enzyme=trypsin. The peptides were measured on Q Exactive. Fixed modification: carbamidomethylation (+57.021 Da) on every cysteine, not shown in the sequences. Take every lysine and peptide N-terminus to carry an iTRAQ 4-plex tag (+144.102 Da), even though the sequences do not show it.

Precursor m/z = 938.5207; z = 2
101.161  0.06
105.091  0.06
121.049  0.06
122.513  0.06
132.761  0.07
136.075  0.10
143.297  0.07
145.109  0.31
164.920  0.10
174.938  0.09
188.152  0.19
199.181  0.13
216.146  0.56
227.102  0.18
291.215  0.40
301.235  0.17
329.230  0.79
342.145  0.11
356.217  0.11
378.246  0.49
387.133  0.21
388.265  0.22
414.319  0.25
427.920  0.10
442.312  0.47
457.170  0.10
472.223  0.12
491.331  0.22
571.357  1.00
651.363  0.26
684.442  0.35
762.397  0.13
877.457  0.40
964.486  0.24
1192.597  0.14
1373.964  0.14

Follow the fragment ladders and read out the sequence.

Precursor m/z 938.5207, charge 2+, neutral mass 1875.027 Da.

The y ladder begins at 19.018 (water plus a proton) and is read from the C-terminus:
y1 291.215: +272.197 = K(+144.10)
y2 378.246: +87.031 = S
y3 491.331: +113.085 = L/I
y4 651.363: +160.032 = C(+57.02)
y6 877.457: +226.094 = a gap consistent with E + P
y7 964.486: +87.029 = S
y9 1192.597: +228.111 = a gap consistent with D + L/I, or E + V, or M + P
Intact peptide (MH+) less the final y ion: 683.44 = a stretch of undetermined residues

b series, N-terminal end first, starting from the mass of a proton (1.007):
b1 216.146: +215.139 = A with the terminal +144.10
b2 329.230: +113.084 = L/I
b3 442.312: +113.082 = L/I
b4 571.357: +129.045 = E
b5 684.442: +113.085 = L/I

From these steps alone: ALLEL[228.111 Da]S[226.094 Da]CLSK. Leu and Ile weigh the same, so both are written L.

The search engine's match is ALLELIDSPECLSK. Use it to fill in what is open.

Gap 228.111 -> ID (228.111)
Gap 226.094 -> PE (226.095)
Calculated mass 1875.027 Da; observed 1875.027 Da.

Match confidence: very high, 99%
Assignments: 571.36 b4, 329.23 b2, 216.15 b1, 378.25 y2, 442.31 b3, 877.46 y6, 291.22 y1, 684.44 b5, 145.11 cleaved tag, 651.36 y4, 414.32 a3, 964.49 y7, 491.33 y3, 387.13 internal PEC, 188.15 a1, 227.10 internal PE, 301.24 a2, 1192.60 y9, 762.40 y5-H2O, 356.22 internal LLE